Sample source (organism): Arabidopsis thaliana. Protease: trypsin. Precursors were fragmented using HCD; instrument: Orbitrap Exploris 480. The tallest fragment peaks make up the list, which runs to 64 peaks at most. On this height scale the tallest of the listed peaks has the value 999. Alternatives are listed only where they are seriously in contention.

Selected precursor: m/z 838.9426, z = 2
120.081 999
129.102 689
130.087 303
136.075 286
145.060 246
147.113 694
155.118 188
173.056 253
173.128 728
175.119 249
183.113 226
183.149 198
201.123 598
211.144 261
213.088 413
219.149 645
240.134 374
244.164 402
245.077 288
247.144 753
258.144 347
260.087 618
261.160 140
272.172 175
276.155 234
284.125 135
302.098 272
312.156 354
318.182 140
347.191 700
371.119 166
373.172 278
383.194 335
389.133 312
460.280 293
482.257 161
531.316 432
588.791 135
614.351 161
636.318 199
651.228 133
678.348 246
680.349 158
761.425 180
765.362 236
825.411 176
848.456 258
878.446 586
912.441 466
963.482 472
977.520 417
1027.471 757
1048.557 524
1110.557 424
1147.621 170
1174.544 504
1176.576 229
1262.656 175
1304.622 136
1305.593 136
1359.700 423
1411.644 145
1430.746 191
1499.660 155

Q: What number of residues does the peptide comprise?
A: It has 16 residues.

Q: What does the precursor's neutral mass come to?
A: 1675.871 Da, the result of (m/z minus 1.00728) times 2.

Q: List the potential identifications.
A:
* FVAPDVAVLESDSTVK, probability 0.99

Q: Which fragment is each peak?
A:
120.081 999 imm F
129.102 689 y1-H2O
130.087 303 y1-NH3
136.075 286 none
145.060 246 none
147.113 694 y1
155.118 188 none
173.056 253 none
173.128 728 none
175.119 249 none
183.113 226 none
183.149 198 none
201.123 598 none
211.144 261 none
213.088 413 none
219.149 645 a2
240.134 374 none
244.164 402 none
245.077 288 none
247.144 753 b2
258.144 347 none
260.087 618 none
261.160 140 none
272.172 175 none
276.155 234 none
284.125 135 internal-APD
302.098 272 none
312.156 354 internal-PDV
318.182 140 b3
347.191 700 none
371.119 166 none
373.172 278 none
383.194 335 internal-VAPD
389.133 312 none
460.280 293 none
482.257 161 none
531.316 432 none
588.791 135 none
614.351 161 none
636.318 199 y6
651.228 133 none
678.348 246 none
680.349 158 y13 2+
761.425 180 none
765.362 236 y7
825.411 176 none
848.456 258 none
878.446 586 y8
912.441 466 none
963.482 472 none
977.520 417 y9
1027.471 757 none
1048.557 524 y10
1110.557 424 none
1147.621 170 y11
1174.544 504 none
1176.576 229 none
1262.656 175 y12
1304.622 136 none
1305.593 136 none
1359.700 423 y13
1411.644 145 none
1430.746 191 y14
1499.660 155 none
Apparently also in the isolation window: LSGDEFDSFM(+15.99)ALAEK (2+), giving b2 201.123, b3 258.144, y2 276.155, y3 347.191, b4 373.172, y4 460.280, y5 531.316, y6 678.348, y9 1027.471, y10 1174.544